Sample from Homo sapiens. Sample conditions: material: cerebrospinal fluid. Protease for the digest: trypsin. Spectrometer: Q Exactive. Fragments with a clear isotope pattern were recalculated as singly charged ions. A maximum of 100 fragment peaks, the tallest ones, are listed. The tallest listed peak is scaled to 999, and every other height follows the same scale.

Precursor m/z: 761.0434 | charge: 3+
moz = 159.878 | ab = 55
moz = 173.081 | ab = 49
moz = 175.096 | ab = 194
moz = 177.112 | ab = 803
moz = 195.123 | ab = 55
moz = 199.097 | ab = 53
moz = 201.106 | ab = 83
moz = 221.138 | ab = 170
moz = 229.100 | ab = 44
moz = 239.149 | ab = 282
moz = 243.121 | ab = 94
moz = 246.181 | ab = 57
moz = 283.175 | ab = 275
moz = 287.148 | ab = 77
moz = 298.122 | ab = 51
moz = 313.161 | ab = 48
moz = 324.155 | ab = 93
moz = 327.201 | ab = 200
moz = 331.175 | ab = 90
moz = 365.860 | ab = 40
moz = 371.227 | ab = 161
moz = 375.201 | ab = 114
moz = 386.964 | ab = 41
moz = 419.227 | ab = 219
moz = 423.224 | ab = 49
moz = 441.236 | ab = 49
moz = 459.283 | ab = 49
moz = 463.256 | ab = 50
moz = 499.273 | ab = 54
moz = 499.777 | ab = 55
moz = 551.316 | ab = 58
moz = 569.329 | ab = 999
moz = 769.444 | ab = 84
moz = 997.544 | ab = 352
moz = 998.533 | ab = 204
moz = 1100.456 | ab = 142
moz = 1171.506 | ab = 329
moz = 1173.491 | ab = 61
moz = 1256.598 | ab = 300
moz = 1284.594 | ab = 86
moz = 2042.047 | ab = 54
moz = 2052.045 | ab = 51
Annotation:
mz,ion
246.181,y2
569.329,y5
769.444,y7
997.544,y9
499.273,y9++
1171.506,b12
1284.594,b13
551.316,y5-H2O
1256.598,a13
324.155,internal PPE
423.224,internal PPEV
499.777,y9++ iso1
Assignment: GTEAAGAMFLEAIPMSIPPEVK with a sodium ion in place of a proton (+21.982 Da) (unlocalised) 40%
Observed mass: 2280.108 Da